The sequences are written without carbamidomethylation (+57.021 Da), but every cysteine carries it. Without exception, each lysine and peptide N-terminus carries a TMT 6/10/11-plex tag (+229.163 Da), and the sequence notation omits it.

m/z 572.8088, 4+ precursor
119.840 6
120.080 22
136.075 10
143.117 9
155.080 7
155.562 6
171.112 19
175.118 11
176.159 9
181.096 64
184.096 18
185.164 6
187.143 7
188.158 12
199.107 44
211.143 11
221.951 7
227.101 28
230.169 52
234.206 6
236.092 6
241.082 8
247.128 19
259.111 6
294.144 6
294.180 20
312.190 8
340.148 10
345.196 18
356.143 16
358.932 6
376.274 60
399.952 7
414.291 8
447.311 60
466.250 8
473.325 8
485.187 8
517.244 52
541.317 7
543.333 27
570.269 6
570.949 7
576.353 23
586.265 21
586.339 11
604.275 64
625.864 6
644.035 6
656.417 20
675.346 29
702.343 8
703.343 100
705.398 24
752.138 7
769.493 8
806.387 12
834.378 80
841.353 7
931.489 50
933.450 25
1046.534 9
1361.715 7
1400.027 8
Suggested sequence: DGDSVMVLPTIPEEEAK
Match confidence: secure, 99%
Modifications: only the fixed ones
Monoisotopic mass: 2287.2023 Da
Precursor mass error: +1.7 ppm
Matched intensity: 72%
Bonds covered: 12 of 16
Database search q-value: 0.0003
Species: Homo sapiens
Residues the ladder does not order: G2-D3, P9-I11, P12-E13
Ion assignments:
mz,ion
171.112,internal-PT-CO
181.096,internal-PT-H2O
199.107,internal-PT
211.143,internal-LP
227.101,internal-PE
230.169,tag ion
294.180,internal-LPT-H2O
312.190,internal-LPT
345.196,b1
356.143,internal-PEE
376.274,y1
447.311,y2
466.250,y6++
485.187,internal-PEEE
517.244,b3
576.353,y3
586.265,b4-H2O
604.275,b4
675.346,a5
703.343,b5
705.398,y4
806.387,a6
834.378,b6
931.489,y6
933.450,b7
1046.534,b8

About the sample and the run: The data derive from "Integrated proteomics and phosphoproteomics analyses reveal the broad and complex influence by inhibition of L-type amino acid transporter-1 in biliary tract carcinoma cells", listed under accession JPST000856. Biological source: Homo sapiens. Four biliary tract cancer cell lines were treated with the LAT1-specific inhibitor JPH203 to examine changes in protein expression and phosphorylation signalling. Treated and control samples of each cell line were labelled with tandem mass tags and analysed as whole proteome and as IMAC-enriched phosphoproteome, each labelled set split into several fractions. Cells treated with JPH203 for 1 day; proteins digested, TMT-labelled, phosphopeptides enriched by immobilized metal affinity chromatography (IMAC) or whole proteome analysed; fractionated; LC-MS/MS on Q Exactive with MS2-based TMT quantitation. The sample: strain: KKU-213; material: biliary tract cancer cells; extract: whole proteome. Enzyme: trypsin. Measured on Q Exactive.